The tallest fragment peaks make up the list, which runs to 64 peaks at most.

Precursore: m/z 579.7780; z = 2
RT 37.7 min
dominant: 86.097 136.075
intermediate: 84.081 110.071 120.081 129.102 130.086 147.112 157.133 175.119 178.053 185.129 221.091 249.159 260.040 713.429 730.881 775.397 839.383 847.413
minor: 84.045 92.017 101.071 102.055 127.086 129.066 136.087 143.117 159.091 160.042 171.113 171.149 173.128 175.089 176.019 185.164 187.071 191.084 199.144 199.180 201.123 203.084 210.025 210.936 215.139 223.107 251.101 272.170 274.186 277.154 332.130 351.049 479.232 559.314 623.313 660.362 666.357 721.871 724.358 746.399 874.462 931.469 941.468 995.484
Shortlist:
* YGVDTSM[Oxidation]ITR (confidence 0.99)
Modified residues: oxidation on M7
Chemical formula: C48H79N13O18S
Monoisotopic mass: 1157.5387 Da
Precursor error: +2.4 ppm
Matched intensity: 34%
Annotation: 86.097: immonium L/I, 136.075: immonium Y, 175.119: y1, 203.084: b2-H2O, 221.091: b2, 559.314: y5-CH4SO, 623.313: y5, 660.362: y6-CH4SO, 724.358: y6, 839.383: y7, 874.462: y8-CH4SO, 995.484: y9

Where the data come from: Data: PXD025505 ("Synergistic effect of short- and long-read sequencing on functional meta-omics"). Proteins co-extracted from frozen feces (Qiagen AllPrep, APP buffer precipitation); 1 µg run into one SDS gel band, in-gel reduction, alkylation and trypsin digestion; nanoLC-MS/MS with a 120 min gradient on a Q Exactive HF, data-dependent top-10. The sample: organism: human gut metagenome; material: feces; clinical group: healthy; extract: protein fraction from sequential DNA/RNA/protein extraction, in-gel tryptic digest. Proteins were digested with trypsin. Instrument used: Q Exactive HF.